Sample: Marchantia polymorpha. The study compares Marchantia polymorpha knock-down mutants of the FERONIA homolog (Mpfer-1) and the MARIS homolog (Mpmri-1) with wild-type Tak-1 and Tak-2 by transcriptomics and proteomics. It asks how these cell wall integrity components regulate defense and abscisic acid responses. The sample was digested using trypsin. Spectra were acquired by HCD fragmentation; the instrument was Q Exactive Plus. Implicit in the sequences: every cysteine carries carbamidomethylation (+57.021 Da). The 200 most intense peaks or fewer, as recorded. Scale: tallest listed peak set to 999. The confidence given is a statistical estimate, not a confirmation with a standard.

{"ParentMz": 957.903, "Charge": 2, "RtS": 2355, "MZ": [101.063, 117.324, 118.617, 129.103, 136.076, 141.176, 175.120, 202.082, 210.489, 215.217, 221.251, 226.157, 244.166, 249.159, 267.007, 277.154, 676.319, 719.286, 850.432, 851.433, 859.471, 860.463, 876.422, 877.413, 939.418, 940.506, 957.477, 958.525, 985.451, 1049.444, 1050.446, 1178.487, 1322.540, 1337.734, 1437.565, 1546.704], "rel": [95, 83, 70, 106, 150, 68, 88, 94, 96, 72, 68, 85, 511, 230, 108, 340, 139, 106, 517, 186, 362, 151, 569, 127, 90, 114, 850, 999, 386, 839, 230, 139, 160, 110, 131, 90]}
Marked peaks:
y1 +R	175.120
y6	676.319
y9 +PEM[Oxidation]	1049.444
y10 +E	1178.487
y12 +GS	1322.540
y13 +D	1437.565
y13++	719.286
b2 +IY	277.154
y9-CH4SO	985.451
a2	249.159
imm. Y	136.076
y9 iso1	1050.446
Proposed sequence: IYNSDGSEPEM[Oxidation]CGNGIR - fairly confident, 90%
Formula: C76H119N23O31S2 | Matched intensity: 34% | Bonds covered: 7 of 16